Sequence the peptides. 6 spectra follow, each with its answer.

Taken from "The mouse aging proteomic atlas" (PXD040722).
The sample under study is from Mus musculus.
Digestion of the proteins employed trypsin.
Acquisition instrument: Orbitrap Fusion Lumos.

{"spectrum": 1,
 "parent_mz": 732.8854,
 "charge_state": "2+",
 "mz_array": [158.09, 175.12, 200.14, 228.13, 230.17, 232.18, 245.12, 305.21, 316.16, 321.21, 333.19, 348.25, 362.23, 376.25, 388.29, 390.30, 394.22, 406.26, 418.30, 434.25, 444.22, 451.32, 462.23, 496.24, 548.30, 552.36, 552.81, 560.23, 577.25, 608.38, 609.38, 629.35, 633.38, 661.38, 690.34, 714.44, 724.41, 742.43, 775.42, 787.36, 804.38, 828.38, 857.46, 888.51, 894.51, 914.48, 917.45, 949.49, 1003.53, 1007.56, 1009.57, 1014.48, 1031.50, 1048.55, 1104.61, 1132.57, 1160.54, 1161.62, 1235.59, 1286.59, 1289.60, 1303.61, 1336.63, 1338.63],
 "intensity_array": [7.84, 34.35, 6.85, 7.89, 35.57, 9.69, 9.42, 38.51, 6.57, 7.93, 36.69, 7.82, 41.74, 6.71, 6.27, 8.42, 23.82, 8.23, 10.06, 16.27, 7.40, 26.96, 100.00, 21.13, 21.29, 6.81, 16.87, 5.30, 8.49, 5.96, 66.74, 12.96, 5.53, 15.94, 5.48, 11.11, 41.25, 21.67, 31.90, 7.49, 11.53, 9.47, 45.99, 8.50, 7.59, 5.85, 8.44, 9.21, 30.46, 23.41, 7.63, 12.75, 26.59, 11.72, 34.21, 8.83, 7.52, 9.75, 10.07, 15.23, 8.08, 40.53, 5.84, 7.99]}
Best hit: [TMTpro]-ENINIDEASR
Confidence: very high, 99%
Close rivals: none
Precursor error: +1.5 ppm | Bond coverage: 8 of 9 | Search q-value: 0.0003 | From protein: Ras-related protein Rab-38 (Rab38, Q8QZZ8) | Taxon: Mus musculus
Ion assignments: 158.09 [y1-NH3]; 175.12 [y1]; 245.12 [y2-NH3]; 305.21 [intact tag]; 316.16 [y3-NH3]; 333.19 [y3]; 406.26 [a1]; 434.25 [b1]; 444.22 [y4-H2O]; 462.23 [y4]; 548.30 [b2]; 560.23 [y5-NH3]; 577.25 [y5]; 633.38 [a3]; 661.38 [b3]; 690.34 [y6]; 775.42 [b4]; 804.38 [y7]; 888.51 [b5]; 1003.53 [b6]; 1014.48 [y9-NH3]; 1031.50 [y9]; 1132.57 [b7]

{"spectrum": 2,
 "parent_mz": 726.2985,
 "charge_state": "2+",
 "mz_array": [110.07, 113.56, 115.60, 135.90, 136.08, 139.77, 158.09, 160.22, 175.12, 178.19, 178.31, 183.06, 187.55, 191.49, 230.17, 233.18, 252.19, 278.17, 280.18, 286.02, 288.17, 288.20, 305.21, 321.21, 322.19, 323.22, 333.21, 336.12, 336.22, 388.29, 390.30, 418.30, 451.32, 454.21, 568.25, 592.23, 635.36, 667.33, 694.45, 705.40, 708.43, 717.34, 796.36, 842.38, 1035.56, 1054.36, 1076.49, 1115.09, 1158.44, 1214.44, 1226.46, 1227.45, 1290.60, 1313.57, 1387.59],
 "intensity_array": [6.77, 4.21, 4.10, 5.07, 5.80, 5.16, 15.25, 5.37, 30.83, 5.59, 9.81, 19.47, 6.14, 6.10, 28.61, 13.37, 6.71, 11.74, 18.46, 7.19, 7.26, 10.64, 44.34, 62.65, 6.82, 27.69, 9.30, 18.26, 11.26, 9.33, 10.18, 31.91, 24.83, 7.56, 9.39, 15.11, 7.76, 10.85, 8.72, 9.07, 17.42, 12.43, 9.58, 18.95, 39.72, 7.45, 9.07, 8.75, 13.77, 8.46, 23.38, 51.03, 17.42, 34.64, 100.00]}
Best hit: [+304.2071]-C[+45.9877]NVEGQC[+45.9877]M[+15.9949]R
Confidence: high, 90%
Close rivals: none
From protein: Cadherin-16 (Cdh16, O88338) | Taxon: Mus musculus
Ion assignments: 158.09 [y1-NH3]; 175.12 [y1]; 305.21 [intact tag]; 454.21 [b1]; 568.25 [b2]; 592.23 [y5-CH4SO]; 667.33 [b3]; 796.36 [b4]

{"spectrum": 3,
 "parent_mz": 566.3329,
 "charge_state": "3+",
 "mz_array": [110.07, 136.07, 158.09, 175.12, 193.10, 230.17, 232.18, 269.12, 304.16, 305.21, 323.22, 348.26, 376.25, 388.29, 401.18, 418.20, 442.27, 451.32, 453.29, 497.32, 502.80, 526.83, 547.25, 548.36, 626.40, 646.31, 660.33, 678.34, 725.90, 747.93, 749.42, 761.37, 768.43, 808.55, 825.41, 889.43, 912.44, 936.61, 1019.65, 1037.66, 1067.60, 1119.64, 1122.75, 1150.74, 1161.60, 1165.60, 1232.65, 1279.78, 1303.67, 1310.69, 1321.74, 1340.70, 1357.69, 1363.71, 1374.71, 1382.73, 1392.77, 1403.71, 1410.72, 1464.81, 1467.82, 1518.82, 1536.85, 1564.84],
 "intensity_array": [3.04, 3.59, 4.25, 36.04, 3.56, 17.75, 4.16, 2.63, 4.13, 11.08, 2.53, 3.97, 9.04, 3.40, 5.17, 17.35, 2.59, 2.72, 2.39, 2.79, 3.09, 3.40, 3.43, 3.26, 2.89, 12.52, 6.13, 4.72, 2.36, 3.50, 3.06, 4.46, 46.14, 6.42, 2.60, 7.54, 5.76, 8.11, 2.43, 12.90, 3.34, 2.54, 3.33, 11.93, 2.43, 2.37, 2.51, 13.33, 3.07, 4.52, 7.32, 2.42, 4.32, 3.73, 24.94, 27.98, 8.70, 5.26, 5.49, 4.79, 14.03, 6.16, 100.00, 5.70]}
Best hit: [TMTpro]-AK[TMTpro]QTLENER
Confidence: very high, 99%
Close rivals: none
Precursor error: +0.2 ppm | Bond coverage: 8 of 8 | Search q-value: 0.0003 | From protein: Myosin-9 (Myh9, Q8VDD5) | Taxon: Mus musculus
Ion assignments: 158.09 [y1-NH3]; 175.12 [y1]; 304.16 [y2]; 305.21 [intact tag]; 348.26 [a1]; 376.25 [b1]; 401.18 [y3-NH3]; 418.20 [y3]; 547.25 [y4]; 660.33 [y5]; 761.37 [y6]; 808.55 [b2]; 889.43 [y7]; 936.61 [b3]; 1019.65 [b4-H2O]; 1037.66 [b4]; 1122.75 [a5]; 1150.74 [b5]; 1279.78 [b6]; 1321.74 [y8]

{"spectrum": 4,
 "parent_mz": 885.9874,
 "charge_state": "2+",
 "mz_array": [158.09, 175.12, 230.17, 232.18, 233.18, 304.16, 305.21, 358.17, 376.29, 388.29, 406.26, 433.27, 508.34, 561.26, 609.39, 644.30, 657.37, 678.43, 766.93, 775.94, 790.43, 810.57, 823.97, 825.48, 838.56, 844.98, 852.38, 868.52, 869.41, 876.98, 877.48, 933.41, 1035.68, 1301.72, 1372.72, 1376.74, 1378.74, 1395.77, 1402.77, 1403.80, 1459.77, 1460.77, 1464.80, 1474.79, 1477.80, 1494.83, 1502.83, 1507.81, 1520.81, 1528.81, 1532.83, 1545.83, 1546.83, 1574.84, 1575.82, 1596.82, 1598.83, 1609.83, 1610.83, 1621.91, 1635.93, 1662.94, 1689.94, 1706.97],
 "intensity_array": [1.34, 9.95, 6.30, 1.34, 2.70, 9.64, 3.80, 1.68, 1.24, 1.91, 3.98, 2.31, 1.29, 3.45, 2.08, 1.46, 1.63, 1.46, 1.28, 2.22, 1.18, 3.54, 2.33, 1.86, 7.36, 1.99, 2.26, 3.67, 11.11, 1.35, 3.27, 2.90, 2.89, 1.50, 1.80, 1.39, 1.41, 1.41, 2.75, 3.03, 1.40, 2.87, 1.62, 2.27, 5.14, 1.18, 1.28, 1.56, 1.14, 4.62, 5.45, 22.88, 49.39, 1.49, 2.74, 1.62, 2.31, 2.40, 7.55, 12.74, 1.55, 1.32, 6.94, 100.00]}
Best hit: [TMTpro]-TK[TMTpro]PQM[Oxidation]QEER
Confidence: high, 90%
Close rivals: none
Precursor error: +0.6 ppm | Bond coverage: 5 of 8 | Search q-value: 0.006 | From protein: U5 small nuclear ribonucleoprotein 200 kDa helicase (Snrnp200, Q6P4T2) | Taxon: Mus musculus
Ion assignments: 158.09 [y1-NH3]; 175.12 [y1]; 304.16 [y2]; 305.21 [intact tag]; 406.26 [b1]; 561.26 [y4]; 644.30 [y5-CH4SO]; 790.43 [b8-NH3++]; 810.57 [a2]; 838.56 [b2]; 869.41 [y7-CH4SO]; 876.98 [parent-H2O++]; 877.48 [parent-NH3++]; 933.41 [y7]; 1301.72 [y8-CH4SO]

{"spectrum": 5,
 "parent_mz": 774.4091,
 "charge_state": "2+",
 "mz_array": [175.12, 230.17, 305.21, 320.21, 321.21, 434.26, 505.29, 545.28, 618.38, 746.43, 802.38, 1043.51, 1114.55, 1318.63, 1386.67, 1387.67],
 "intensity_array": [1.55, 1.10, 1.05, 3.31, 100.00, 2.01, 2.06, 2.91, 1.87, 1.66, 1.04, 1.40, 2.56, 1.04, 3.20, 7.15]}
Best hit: [TMTpro]-EALQQEGGQQR
Confidence: high, 90%
Close rivals: none
Precursor error: +0.8 ppm | Bond coverage: 6 of 10 | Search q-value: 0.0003 | From protein: Golgin subfamily A member 4 (Golga4, Q91VW5) | Taxon: Mus musculus
Ion assignments: 175.12 [y1]; 305.21 [intact tag]; 434.26 [b1]; 505.29 [b2]; 545.28 [y5]; 618.38 [b3]; 746.43 [b4]; 802.38 [y7]; 1043.51 [y9]; 1114.55 [y10]

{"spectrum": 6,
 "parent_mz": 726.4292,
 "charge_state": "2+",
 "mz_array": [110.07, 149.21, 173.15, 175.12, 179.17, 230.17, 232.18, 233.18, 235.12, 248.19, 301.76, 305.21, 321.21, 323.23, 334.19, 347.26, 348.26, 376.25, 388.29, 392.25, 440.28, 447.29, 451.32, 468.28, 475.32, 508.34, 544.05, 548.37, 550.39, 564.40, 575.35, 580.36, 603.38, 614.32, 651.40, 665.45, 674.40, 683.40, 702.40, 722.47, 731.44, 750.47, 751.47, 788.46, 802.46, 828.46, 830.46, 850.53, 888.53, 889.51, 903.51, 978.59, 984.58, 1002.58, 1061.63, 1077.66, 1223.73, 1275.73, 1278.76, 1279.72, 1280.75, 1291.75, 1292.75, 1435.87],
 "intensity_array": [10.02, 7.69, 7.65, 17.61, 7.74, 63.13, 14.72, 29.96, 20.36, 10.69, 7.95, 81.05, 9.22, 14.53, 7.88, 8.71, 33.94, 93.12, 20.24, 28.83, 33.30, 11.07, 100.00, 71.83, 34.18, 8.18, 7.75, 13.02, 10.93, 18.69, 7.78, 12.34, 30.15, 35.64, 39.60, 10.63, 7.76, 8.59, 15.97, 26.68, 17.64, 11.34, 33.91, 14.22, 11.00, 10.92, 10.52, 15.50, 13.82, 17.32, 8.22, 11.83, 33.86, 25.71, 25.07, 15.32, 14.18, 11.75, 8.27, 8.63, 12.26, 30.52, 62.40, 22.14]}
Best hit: [TMTpro]-YPHVAEK[TMTpro]
Confidence: high, 95%
Close rivals: none
Precursor error: +0.6 ppm | Bond coverage: 5 of 6 | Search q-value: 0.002
Ion assignments: 110.07 [imm H]; 305.21 [intact tag]; 334.19 [int. PHV]; 440.28 [a1]; 451.32 [y1]; 468.28 [b1]; 580.36 [y2]; 651.40 [y3]; 674.40 [a3]; 750.47 [y4]; 984.58 [y6]